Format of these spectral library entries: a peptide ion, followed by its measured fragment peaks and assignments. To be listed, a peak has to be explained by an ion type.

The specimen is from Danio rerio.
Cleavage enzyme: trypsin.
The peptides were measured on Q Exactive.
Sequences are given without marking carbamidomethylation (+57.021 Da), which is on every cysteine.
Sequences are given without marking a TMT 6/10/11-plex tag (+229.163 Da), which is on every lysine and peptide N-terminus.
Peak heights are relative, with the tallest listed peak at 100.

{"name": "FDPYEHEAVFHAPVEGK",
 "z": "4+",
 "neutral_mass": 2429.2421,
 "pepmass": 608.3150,
 "mz_array": [110.072, 120.081, 136.076, 169.097, 169.134, 197.129, 230.171, 376.275, 433.298, 492.266, 509.745, 562.341, 574.268, 589.319, 659.319, 661.408, 758.460, 881.422],
 "intensity_array": [100, 11, 10, 7, 25, 8, 38, 12, 40, 53, 11, 36, 37, 8, 8, 12, 22, 27],
 "annotation": ["immonium H", "immonium F", "immonium Y", "internal-AP", "internal-PV-CO", "internal-PV", "intact tag", "y1", "y2", "b2", "b6^2+", "y3", "b7^2+", "b3", "b9^2+", "y4", "y5", "b5"]}
Certainty: very high